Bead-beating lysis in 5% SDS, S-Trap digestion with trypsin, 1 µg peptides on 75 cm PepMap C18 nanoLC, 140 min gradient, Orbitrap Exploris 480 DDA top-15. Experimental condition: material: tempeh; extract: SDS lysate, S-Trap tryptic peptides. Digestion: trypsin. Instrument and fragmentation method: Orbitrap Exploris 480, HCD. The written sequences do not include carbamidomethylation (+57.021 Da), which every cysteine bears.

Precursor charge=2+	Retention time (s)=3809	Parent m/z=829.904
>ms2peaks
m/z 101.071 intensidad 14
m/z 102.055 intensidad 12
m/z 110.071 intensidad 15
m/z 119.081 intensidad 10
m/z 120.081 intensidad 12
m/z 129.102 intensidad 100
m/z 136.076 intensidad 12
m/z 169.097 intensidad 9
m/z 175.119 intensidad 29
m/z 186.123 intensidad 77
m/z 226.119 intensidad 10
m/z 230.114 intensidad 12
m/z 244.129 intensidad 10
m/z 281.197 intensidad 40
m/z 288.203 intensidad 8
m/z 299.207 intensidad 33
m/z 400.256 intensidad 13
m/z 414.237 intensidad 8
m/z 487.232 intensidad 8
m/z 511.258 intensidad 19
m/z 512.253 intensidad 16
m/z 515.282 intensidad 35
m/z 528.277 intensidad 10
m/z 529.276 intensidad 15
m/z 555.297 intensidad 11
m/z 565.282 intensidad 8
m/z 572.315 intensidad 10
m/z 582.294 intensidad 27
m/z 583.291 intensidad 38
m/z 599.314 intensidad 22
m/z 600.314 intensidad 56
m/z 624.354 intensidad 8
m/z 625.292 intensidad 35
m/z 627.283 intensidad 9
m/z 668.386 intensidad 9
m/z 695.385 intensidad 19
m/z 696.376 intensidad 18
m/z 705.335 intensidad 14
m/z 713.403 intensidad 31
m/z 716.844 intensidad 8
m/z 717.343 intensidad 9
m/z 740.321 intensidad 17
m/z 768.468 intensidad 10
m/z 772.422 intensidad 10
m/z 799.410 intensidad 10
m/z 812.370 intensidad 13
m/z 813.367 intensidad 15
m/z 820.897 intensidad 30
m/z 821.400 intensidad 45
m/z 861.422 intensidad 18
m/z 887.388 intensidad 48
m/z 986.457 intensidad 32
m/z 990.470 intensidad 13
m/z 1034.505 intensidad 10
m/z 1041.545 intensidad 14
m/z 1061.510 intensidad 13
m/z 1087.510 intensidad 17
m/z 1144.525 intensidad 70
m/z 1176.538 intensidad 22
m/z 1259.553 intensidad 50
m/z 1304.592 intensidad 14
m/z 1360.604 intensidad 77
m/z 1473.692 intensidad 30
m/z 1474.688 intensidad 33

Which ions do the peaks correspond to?
y_1 175.119; y_5 625.292; y_6 740.321; y_7 887.388; y_8 986.457; y_9 1087.510; y_10 1144.525; y_11 1259.553; y_12 1360.604; y_13 1473.692; b_2 186.123; b_3 299.207; b_4 400.256; b_5 515.282; b_8 772.422; b_10 1034.505; b_2-NH3 169.097; b_3-H2O 281.197; parent-H2O 2+ 820.897; imm E 102.055; imm F 120.081; parent-H2O 2+ iso1 821.400; y_13 iso1 1474.688

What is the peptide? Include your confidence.
GKLTDGTVFDSSFER [0.99]
Likely also present: AATLQDAEGVACAEVR [z=2] - b_3 244.129; y_6 705.335; y_8 861.422; y_9 990.470; y_10 1061.510; y_11 1176.538; y_12 1304.592